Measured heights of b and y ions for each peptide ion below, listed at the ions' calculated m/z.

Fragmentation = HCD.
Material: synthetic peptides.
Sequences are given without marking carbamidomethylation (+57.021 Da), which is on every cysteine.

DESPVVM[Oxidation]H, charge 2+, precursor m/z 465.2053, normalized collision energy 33
> 156.077;999 y1
> 245.077;674 b2
> 299.655;402 y5^2
> 303.112;335 y2
> 332.109;72 b3
> 402.181;323 y3
> 501.249;175 y4
> 598.302;388 y5
> 685.334;236 y6

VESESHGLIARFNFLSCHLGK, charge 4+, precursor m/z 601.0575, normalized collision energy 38
> 147.113;579 y1
> 159.113;48 y3^2
> 204.134;999 y2
> 229.118;619 b2
> 317.218;661 y3
> 454.277;213 y4
> 614.308;111 y5
> 624.002;256 y16^3
> 653.012;213 y17^3
> 701.340;451 y6
> 720.865;195 b13^2
> 725.037;269 y19^3
> 725.375;452 y12^2
> 768.051;139 y20^3
> 781.917;297 y13^2
> 794.399;234 b14^2
> 814.424;147 y7
> 838.459;261 y14^2
> 866.969;763 y15^2
> 935.499;145 y16^2
> 979.015;129 y17^2

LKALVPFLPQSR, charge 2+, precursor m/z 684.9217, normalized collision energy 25
> 175.119;3 y1
> 242.186;92 b2
> 313.223;39 b3
> 422.737;13 y7^2
> 426.307;58 b4
> 472.272;6 y8^2
> 487.262;45 y4
> 525.376;431 b5
> 600.346;9 y5
> 622.429;6 b6
> 628.380;39 y11^2
> 747.415;15 y6
> 769.497;4 b7
> 844.468;999 y7
> 882.581;24 b8
> 943.536;119 y8
> 1056.620;61 y9
> 1127.657;151 y10

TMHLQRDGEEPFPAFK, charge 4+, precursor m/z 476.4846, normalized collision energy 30
> 147.113;111 y1
> 231.639;193 y4^2
> 233.095;12 b2
> 294.181;230 y2
> 353.700;15 y6^2
> 356.835;10 b9^3
> 365.218;129 y3
> 370.154;110 b3
> 399.849;41 b10^3
> 441.716;10 b7^2
> 462.271;778 y4
> 470.227;35 b8^2
> 534.748;298 b9^2
> 586.275;31 b15^3
> 599.269;999 b10^2
> 609.340;42 y5
> 611.297;12 b5
> 647.796;276 b11^2
> 706.392;29 y6
> 721.330;10 b12^2
> 767.388;14 y13^2
> 767.398;14 b6
> 1068.489;30 b9
> 1197.532;29 b10

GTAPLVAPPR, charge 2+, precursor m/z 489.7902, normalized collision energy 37
> 159.076;37 b2
> 175.119;118 y1
> 230.114;13 b3
> 272.172;45 y2
> 327.166;21 b4
> 369.224;378 y3
> 375.237;90 y7^2
> 440.262;731 y4
> 539.330;999 y5
> 652.414;465 y6
> 749.467;519 y7
> 820.504;72 y8

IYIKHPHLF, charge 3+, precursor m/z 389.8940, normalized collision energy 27
> 166.086;999 y1
> 277.155;129 b2
> 279.170;127 y2
> 389.722;309 y6^2
> 390.239;945 b3
> 416.229;128 y3
> 445.256;72 b7^2
> 446.264;145 y7^2
> 513.282;296 y4
> 527.795;475 y8^2
> 650.341;153 y5
> 778.436;240 y6

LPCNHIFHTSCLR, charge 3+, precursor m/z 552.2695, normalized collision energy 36
> 175.119;222 y1
> 211.144;47 b2
> 288.203;65 y2
> 311.642;51 b5^2
> 371.175;41 b3
> 387.190;277 y6^2
> 448.234;70 y3
> 460.724;69 y7^2
> 517.266;44 y8^2
> 535.266;418 y4
> 585.795;173 y9^2
> 622.277;275 b5
> 636.313;877 y5
> 642.817;129 y10^2
> 722.832;393 y11^2
> 735.361;30 b6
> 771.359;277 y12^2
> 773.372;593 y6
> 920.441;999 y7
> 1033.525;342 y8
> 1170.584;113 y9

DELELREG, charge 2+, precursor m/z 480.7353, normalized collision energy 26
> 205.082;15 y2
> 245.077;999 b2
> 302.158;3 y5^2
> 358.161;153 b3
> 358.701;189 y6^2
> 361.183;176 y3
> 378.698;10 b6^2
> 443.219;9 b7^2
> 474.267;527 y4
> 487.203;62 b4
> 600.288;5 b5
> 603.310;804 y5
> 716.394;835 y6
> 756.389;43 b6
> 845.436;3 y7

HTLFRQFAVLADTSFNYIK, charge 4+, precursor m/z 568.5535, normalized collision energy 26
> 147.113;121 y1
> 239.114;53 b2
> 260.197;64 y2
> 342.689;42 y5^2
> 386.205;35 y6^2
> 405.233;8 b10^3
> 423.260;62 y3
> 428.912;14 b11^3
> 436.729;70 y7^2
> 465.751;41 b7^2
> 500.937;35 b13^3
> 501.269;299 b8^2
> 537.303;203 y4
> 550.804;999 b9^2
> 607.346;582 b10^2
> 642.864;283 b11^2
> 684.372;414 y5
> 700.378;425 b12^2
> 750.902;68 b13^2
> 771.404;409 y6
> 794.418;33 b14^2
> 872.451;141 y7
> 924.973;32 b16^2
> 987.478;130 y8
> 1001.532;17 b8
> 1058.515;53 y9
> 1100.600;50 b9

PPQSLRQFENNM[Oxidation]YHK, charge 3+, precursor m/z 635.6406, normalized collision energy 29
> 147.113;502 y1
> 195.113;95 b2
> 284.172;152 y2
> 477.761;67 b8^2
> 542.283;172 b9^2
> 594.270;94 y4
> 656.326;230 b11^2
> 708.313;71 y5
> 729.843;181 b12^2
> 791.875;227 y12^2
> 811.375;173 b13^2
> 855.904;250 y13^2
> 904.431;999 y14^2
> 951.399;66 y7

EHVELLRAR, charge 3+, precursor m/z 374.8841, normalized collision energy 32
> 175.119;105 y1
> 201.632;10 y3^2
> 246.156;71 y2
> 258.174;33 y4^2
> 267.109;89 b2
> 314.716;238 y5^2
> 366.177;29 b3
> 379.238;433 y6^2
> 402.257;13 y3
> 428.772;999 y7^2
> 474.767;1 b8^2
> 495.220;8 b4
> 497.301;39 y8^2
> 515.341;20 y4
> 608.304;3 b5
> 628.425;24 y5
> 757.468;17 y6
> 856.536;4 y7

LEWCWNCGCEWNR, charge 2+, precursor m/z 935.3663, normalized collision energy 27
> 175.119;122 y1
> 243.134;250 b2
> 289.162;313 y2
> 429.213;177 b3
> 475.241;228 y3
> 589.244;195 b4
> 604.284;166 y4
> 641.248;68 y9^2
> 721.263;213 y10^2
> 764.314;112 y5
> 775.323;67 b5
> 814.303;698 y11^2
> 821.336;493 y6
> 889.366;64 b6
> 981.367;571 y7
> 1049.397;55 b7
> 1095.409;966 y8
> 1281.489;999 y9
> 1441.519;567 y10
> 1627.599;186 y11

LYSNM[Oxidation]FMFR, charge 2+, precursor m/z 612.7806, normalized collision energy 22
> 175.119;78 y1
> 277.155;359 b2
> 322.187;87 y2
> 364.187;43 b3
> 453.228;28 y3
> 474.707;168 y7^2
> 556.239;240 y8^2
> 600.296;98 y4
> 747.332;33 y5
> 861.375;71 y6
> 948.407;999 y7
> 1111.470;37 y8

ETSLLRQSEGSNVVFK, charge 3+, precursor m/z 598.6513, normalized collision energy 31
> 147.113;169 y1
> 231.098;78 b2
> 294.181;360 y2
> 393.250;171 y3
> 440.232;23 y8^2
> 492.318;26 y4
> 606.361;33 y5
> 625.828;561 y11^2
> 682.370;999 y12^2
> 693.393;76 y6
> 738.912;266 y13^2
> 750.414;525 y7
> 782.428;837 y14^2
> 832.952;88 y15^2
> 879.457;216 y8
> 966.489;88 y9